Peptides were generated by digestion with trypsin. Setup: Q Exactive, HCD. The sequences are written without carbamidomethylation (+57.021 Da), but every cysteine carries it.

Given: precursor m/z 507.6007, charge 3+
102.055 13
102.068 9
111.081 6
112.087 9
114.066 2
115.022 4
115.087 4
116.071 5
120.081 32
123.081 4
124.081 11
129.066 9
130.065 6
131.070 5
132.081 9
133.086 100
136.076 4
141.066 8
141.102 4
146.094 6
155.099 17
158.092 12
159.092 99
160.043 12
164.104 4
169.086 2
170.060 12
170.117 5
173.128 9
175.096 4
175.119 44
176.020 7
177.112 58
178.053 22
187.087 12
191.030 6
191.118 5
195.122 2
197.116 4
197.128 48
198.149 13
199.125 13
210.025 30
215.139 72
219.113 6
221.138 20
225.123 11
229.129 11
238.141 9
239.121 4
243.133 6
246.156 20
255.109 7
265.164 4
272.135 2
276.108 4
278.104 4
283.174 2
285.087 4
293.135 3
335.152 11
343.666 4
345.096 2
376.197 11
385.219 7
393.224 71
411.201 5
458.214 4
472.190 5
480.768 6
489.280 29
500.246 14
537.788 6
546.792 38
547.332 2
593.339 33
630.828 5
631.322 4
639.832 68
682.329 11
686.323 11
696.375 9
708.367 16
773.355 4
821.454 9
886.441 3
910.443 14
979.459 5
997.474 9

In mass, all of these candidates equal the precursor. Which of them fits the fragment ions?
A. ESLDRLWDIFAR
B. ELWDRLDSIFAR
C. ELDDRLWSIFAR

ELWDRLDSIFAR, option B. Series b and y, matched ions: 5 for A, 12 for B and 8 for C.

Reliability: very high
Ion assignments:
| m/z | ion |
|---|---|
| 102.06 | a1 |
| 112.09 | immonium R-NH3 |
| 120.08 | immonium F |
| 158.09 | y1-NH3 |
| 159.09 | immonium W |
| 175.12 | y1 |
| 191.12 | int(FA-CO) |
| 197.12 | y3++ |
| 215.14 | a2 |
| 219.11 | int(FA) |
| 225.12 | b2-H2O |
| 229.13 | y2-NH3 |
| 243.13 | b2 |
| 246.16 | y2 |
| 272.14 | int(DR) |
| 376.20 | y3-NH3 |
| 385.22 | int(DRL) |
| 393.22 | y3 |
| 411.20 | b3-H2O |
| 458.21 | int(WDR) |
| 480.77 | y8-NH3++ |
| 489.28 | y8++ |
| 500.25 | int(DRLD) |
| 537.79 | y9-H2O++ |
| 546.79 | y9++ |
| 593.34 | y5 |
| 630.83 | y10-H2O++ |
| 631.32 | y10-NH3++ |
| 639.83 | y10++ |
| 682.33 | b5-H2O |
| 696.38 | y11++ |
| 708.37 | y6 |
| 821.45 | y7 |
| 910.44 | b7-H2O |
| 997.47 | b8-H2O |